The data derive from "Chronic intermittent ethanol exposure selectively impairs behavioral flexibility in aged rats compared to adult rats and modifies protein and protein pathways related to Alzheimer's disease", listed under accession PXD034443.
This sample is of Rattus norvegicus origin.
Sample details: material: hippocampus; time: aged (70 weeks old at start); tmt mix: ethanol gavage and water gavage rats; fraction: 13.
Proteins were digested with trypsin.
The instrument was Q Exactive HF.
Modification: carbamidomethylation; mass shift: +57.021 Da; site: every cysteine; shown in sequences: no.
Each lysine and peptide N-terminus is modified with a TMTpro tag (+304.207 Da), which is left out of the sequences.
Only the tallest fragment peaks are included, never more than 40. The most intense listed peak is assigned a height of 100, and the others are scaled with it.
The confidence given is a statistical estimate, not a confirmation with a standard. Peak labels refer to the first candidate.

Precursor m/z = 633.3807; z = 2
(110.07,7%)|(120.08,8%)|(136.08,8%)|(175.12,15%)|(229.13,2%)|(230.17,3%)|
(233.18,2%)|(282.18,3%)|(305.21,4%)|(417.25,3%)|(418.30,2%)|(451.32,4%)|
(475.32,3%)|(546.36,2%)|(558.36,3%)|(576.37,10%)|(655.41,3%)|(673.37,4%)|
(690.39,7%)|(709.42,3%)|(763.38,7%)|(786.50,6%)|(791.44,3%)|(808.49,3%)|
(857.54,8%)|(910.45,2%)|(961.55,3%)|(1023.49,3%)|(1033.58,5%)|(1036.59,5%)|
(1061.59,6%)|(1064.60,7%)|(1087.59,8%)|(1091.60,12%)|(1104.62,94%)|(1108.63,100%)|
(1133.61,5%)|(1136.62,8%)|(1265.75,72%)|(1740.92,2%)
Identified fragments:
Y immonium	136.08
y1	175.12
y2-NH3	229.13
intact tag	305.21
b2	475.32
b3-H2O	558.36
b3	576.37
b4-H2O	655.41
y6-NH3	673.37
y6	690.39
b5	786.50
y7	791.44
b6	857.54
precursor	1265.75
Matches:
1. GLTPLAYAR (prob. 99%)
Modified residues: only the fixed ones | Chemical formula: C52[13C]7H97N13[15N]2O15 | Calculated monoisotopic mass: 1264.7464 Da | Intensity explained: 32% | Bond coverage: 5 of 8 | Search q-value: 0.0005 | Order taken from the database: G1-L2, P4-L5, Y7-A8